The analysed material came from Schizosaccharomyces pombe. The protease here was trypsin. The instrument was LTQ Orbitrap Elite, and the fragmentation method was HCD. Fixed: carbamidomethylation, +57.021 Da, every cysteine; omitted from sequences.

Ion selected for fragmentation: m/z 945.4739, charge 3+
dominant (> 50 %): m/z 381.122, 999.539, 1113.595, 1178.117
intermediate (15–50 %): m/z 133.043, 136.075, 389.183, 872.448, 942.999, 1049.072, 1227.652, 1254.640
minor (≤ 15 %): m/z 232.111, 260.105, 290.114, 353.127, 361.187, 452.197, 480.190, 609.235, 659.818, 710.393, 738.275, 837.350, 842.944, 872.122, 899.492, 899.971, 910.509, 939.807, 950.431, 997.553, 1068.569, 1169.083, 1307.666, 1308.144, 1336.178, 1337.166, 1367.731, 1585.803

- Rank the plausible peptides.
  {"YGCVEEVLSIVSMLGEASSLFYRPK": "99%"}

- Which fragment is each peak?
  133.04  Imm-C(cam)
136.08  Imm-Y
232.11  internal-CV-CO
260.11  internal-CV
353.13  a3
381.12  b3
389.18  internal-SMLG
452.20  a4
480.19  b4
609.24  b5
710.39  y5
738.28  b6
837.35  b7
842.94  y15++
899.49  y16++
910.51  y7
939.81  prec-NH3+++
943.00  y17++
950.43  b8
997.55  y8
999.54  y18++
1049.07  y19++
1113.60  y20++
1178.12  y21++
1227.65  y22++
1254.64  y11
1307.67  y23++
1336.18  y24++
1367.73  y12
1585.80  y14

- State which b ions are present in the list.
  b3, b4, b5, b6, b7 and b8.